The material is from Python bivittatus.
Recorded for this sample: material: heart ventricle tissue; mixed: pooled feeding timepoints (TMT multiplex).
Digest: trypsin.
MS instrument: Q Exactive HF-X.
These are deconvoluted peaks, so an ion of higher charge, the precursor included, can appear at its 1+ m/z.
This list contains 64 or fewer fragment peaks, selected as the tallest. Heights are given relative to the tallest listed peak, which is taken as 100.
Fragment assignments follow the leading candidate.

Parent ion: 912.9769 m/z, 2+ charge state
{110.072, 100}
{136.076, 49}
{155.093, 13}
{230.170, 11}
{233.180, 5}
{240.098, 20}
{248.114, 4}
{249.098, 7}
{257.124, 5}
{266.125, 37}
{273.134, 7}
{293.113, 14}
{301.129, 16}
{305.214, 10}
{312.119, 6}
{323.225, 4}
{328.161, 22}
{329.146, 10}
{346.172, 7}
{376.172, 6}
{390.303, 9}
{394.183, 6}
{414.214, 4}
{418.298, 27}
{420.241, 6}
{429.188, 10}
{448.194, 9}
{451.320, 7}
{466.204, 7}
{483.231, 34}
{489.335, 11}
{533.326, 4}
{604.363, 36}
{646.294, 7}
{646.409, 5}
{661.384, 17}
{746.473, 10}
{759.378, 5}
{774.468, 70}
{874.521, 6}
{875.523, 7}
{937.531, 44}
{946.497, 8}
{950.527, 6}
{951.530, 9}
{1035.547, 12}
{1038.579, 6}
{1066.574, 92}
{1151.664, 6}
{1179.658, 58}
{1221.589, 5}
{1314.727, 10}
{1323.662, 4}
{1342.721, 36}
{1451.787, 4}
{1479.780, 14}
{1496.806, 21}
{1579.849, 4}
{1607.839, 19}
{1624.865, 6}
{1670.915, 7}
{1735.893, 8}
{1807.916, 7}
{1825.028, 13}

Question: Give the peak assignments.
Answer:
- 346.17: y3 +QQA
- 483.23: y4 +H
- 646.29: y5 +Y
- 759.38: y6 +L
- 1221.59: y10
- 418.30: b1 +[TMTpro]-L
- 489.34: b2 +A
- 604.36: b3 +D
- 661.38: b4 +G
- 774.47: b5 +L
- 937.53: b6 +Y
- 1066.57: b7 +E
- 1179.66: b8 +L
- 1342.72: b9 +Y
- 1479.78: b10 +H
- 1607.84: b11 +Q
- 1735.89: b12 +Q
- 328.16: y3-H2O
- 329.15: y3-NH3
- 466.20: y4-NH3
- 390.30: a1
- 746.47: a5
- 1038.58: a7
- 1151.66: a8
- 1314.73: a9
- 1451.79: a10
- 1579.85: a11
- 257.12: internal QQ
- 266.13: internal HQ
- 273.13: internal YH-CO
- 293.11: internal YE
- 301.13: internal YH
- 394.18: internal HQQ
- 414.21: internal LYH
- 429.19: internal YHQ
- 110.07: immonium H
- 136.08: immonium Y
- 305.21: cleaved tag

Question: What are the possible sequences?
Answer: [TMTpro]-LADGLYELYHQQA (prob. 99%)

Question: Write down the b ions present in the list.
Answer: b1, b2, b3, b4, b5, b6, b7, b8, b9, b10, b11 and b12.

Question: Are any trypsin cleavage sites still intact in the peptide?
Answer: No missed sites.

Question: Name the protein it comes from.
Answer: ADP-ribosylhydrolase ARH3 (ADPRHL2, A0A9F2RF14), residues 272 to 284.

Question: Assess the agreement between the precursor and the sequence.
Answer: Expected m/z 912.9762; deviation +0.8 ppm.